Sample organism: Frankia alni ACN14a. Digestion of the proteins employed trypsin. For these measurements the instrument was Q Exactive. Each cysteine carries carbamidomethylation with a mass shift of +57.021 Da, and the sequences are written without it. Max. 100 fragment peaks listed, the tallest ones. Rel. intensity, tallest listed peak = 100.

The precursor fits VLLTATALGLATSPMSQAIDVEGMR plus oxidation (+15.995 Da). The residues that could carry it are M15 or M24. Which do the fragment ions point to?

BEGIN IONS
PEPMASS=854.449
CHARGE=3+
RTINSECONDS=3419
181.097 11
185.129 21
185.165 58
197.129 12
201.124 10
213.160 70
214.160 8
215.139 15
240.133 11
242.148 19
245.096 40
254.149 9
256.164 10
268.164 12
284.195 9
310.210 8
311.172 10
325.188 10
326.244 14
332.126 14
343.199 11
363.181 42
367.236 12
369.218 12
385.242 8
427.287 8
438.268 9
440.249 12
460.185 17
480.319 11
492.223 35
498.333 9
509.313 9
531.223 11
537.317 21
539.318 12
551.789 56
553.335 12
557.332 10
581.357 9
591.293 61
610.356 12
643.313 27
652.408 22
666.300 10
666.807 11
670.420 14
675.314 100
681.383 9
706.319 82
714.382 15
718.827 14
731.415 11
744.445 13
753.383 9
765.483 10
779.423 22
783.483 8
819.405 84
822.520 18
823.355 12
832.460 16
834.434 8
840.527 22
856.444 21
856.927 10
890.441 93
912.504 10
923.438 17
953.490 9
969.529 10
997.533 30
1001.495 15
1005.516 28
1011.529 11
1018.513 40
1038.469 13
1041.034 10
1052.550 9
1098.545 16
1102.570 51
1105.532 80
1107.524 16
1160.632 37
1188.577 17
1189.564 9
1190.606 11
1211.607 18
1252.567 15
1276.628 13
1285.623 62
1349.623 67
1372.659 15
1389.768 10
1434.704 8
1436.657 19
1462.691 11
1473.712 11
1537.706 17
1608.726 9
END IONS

Position of the modification: M15. Written out: VLLTATALGLATSPM[Oxidation]SQAIDVEGMR. ion(s): y6 at 706.319, y7 at 819.405 and y8 at 890.441 | fits: M15 | does not fit: M24.

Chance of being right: 99%
Annotated peaks: 363.181 (y3 +GMR), 492.223 (y4 +E), 591.293 (y5 +V), 706.319 (y6 +D), 819.405 (y7 +I), 890.441 (y8 +A), 1018.513 (y9 +Q), 1105.532 (y10 +S), 1252.567 (y11 +M[Oxidation]), 1349.623 (y12 +P), 675.314 (y12²⁺), 1436.657 (y13 +S), 718.827 (y13²⁺), 1537.706 (y14 +T), 1608.726 (y15 +A), 213.160 (b2 +VL), 326.244 (b3 +L), 427.287 (b4 +T), 498.333 (b5 +A), 670.420 (b7 +TA), 840.527 (b9 +LG), 1188.577 (y11-CH4SO), 1285.623 (y12-CH4SO), 643.313 (y12-CH4SO²⁺), 666.300 (y12-H2O²⁺), 666.807 (y12-NH3²⁺), 1372.659 (y13-CH4SO), 480.319 (b5-H2O), 652.408 (b7-H2O), 765.483 (b8-H2O), 822.520 (b9-H2O), 185.165 (a2), 185.129 (int(AL)), 197.129 (int(LT-H2O)), 215.139 (int(LT)), 242.148 (int(ALG)), 245.096 (int(PM[Oxidation])), 284.195 (int(LGL)), 332.126 (int(SPM[Oxidation])), 343.199 (int(TALG)), 460.185 (int(PM[Oxidation]SQ)), 531.223 (int(PM[Oxidation]SQA))